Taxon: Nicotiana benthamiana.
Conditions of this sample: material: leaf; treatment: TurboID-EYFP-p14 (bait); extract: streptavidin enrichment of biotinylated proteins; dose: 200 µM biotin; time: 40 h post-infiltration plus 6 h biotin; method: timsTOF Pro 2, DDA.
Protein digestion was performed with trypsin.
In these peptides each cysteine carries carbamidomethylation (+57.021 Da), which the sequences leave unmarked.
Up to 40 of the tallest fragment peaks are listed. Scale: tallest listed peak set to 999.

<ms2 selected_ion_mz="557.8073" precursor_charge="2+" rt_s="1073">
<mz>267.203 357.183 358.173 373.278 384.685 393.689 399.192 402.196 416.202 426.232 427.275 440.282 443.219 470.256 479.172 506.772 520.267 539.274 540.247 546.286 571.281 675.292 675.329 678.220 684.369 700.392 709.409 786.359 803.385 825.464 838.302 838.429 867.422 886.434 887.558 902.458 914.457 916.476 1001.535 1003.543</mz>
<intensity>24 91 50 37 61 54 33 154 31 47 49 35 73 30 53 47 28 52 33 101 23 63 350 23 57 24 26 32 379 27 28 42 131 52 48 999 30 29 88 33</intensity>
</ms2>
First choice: LVVQEIEER
Confidence: very high, 99%
PTMs: none
Monoisotopic mass: 1113.6030 Da
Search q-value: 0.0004
Measured neutral mass: 1113.600 Da
Stretches of unproven order: L1-V2, I6-R9
Labelled peaks: y6-NH3++ 393.69 | y6++ 402.20 | b4 440.28 | y7-NH3++ 443.22 | int(VQEI) 470.26 | y4 546.29 | y5 675.33 | y6-NH3 786.36 | y6 803.39 | y7 902.46